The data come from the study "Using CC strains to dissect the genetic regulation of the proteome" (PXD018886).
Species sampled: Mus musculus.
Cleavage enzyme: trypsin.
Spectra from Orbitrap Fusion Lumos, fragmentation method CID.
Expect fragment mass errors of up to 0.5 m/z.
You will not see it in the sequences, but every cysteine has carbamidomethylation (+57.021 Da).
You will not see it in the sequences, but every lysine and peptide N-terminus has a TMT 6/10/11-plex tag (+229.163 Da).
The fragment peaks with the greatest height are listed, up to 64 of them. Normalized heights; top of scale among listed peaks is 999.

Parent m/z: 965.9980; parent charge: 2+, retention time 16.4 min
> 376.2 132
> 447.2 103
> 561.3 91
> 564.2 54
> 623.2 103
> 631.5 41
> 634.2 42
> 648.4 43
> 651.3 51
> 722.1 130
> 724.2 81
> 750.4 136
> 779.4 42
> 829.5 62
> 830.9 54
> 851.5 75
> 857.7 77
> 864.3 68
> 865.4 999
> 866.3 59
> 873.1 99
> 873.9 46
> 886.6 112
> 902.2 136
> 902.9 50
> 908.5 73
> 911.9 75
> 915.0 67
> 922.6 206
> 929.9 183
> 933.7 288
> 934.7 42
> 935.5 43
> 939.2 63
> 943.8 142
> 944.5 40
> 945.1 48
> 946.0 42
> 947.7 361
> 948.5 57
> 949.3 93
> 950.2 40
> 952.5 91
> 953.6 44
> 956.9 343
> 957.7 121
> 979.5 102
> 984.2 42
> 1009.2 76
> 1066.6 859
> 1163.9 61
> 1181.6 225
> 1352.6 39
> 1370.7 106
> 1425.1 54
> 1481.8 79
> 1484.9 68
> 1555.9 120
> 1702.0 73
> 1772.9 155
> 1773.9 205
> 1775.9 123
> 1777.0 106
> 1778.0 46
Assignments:
  865.4 b7
  1066.6 y8
  956.9 p-H2O(2+)
  1181.6 y9
  922.6 y6
  750.4 b6
  376.2 y1
  1555.9 b14
  1370.7 b12
  447.2 y2
  623.2 a5
  979.5 y7
  561.3 y3
  952.5 b8
  1481.8 y13
  1484.9 b13
  866.3 b7 iso1
  564.2 b4
  651.3 b5
  953.6 b8 iso1
  1352.6 b12-H2O
Candidate: GYGGSVDSGPTYNAK (secure)
Elemental formula: C79[13C]8H133N19[15N]2O28
Precursor error: -1.2 ppm
Bond coverage: 10 of 14
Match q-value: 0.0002
From protein: Disintegrin and metalloproteinase domain-containing protein 9 (Adam9, Q61072)
Protein positions: 677-691
Residues whose order the peaks leave open: G1-Y2, P10-Y12